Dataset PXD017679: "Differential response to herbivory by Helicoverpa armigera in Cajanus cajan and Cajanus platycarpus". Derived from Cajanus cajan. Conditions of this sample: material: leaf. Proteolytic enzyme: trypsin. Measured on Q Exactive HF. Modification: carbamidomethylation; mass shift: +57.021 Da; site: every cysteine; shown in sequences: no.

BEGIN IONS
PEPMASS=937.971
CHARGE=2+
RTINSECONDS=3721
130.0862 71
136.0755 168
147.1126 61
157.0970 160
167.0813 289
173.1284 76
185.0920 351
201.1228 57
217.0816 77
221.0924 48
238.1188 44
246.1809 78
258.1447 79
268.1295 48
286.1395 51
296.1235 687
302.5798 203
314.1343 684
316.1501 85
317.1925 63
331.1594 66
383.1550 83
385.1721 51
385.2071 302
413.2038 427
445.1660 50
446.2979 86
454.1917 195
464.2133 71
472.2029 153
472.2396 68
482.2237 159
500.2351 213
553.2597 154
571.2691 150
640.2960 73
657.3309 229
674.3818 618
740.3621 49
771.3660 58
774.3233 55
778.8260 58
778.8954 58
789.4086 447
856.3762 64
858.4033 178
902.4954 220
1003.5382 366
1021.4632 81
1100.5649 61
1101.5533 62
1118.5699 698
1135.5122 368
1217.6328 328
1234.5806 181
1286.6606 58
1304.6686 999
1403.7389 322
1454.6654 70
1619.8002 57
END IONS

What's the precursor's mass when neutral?
The expression (m/z − 1.00728) × 2 evaluates to 1873.927 Da.

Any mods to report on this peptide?
No.

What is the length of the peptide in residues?
Peptide length = 19 residues.

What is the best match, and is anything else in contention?
ASPSEVSVDTIDGGNTVVK
Probability: 99%

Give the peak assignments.
147.1126: y1
246.1809: y2
446.2979: y4
674.3818: y7
789.4086: y8
902.4954: y9
1003.5382: y10
1118.5699: y11
1217.6328: y12
1304.6686: y13
1403.7389: y14
1619.8002: y16
472.2029: b5
571.2691: b6
130.0862: y1-NH3
1100.5649: y11-H2O
1101.5533: y11-NH3
1286.6606: y13-H2O
238.1188: b3-H2O
454.1917: b5-H2O
553.2597: b6-H2O
640.2960: b7-H2O
157.0970: int(SP-CO)
167.0813: int(SP-H2O)
173.1284: int(TV-CO)
185.0920: int(SP)
201.1228: int(TV)
217.0816: int(SE)
286.1395: int(IDG)
296.1235: int(PSE-H2O)
314.1343: int(PSE)
316.1501: int(SEV)
413.2038: int(PSEV)
500.2351: int(PSEVS)

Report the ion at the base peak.
The ion observed at m/z 1304.6686 is y13. It represents the last 13 residues (SVDTIDGGNTVVK), charge 1+.

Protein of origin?
dihydrolipoyl dehydrogenase (KK1_025543, A0A151SCV7), residues 151 to 169.

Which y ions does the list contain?
y1, y2, y4, y7, y8, y9, y10, y11, y12, y13, y14 and y16.